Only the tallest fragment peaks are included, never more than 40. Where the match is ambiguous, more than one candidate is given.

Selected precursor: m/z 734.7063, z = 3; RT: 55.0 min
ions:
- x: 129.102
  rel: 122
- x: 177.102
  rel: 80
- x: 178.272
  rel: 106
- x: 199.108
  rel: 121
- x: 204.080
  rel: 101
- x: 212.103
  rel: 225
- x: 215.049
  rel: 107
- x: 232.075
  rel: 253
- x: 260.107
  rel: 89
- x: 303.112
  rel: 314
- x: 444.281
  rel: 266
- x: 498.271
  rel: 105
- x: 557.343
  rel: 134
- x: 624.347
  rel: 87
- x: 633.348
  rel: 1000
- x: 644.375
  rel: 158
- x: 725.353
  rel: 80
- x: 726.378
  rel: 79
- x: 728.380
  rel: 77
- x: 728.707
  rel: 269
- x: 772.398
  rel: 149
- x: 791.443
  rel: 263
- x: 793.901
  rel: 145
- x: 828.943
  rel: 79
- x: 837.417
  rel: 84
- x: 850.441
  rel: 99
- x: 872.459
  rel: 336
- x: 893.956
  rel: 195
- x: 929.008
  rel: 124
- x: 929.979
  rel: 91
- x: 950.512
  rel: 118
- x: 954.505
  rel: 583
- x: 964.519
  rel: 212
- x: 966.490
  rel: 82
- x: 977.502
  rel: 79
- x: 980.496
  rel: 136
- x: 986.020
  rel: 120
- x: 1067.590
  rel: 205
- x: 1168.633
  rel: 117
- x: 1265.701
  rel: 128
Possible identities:
#1 AC(+57.02)ALSIAESC(+57.02)RPGDK(+43.01)VPSIK - doubtful, 30%
Assigned peaks: y4 444.281; y14²⁺ 793.901; y15²⁺ 850.441; y16²⁺ 893.956; y18²⁺ 986.020; b2 232.075; b3 303.112; y1-H2O 129.102; y18-NH3²⁺ 977.502; a2 204.080; parent-H2O³⁺ 728.707

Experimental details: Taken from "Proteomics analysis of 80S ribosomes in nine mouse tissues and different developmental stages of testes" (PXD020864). The sample is from Mus musculus. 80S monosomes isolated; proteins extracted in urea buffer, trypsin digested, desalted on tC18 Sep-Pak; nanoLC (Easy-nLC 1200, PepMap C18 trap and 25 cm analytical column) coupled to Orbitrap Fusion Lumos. Recorded for this sample: material: kidney; time: adult; extract: 80S ribosome (monosome) proteins. For digestion, trypsin was used. Spectra were acquired by HCD fragmentation; the instrument was Orbitrap Fusion Lumos.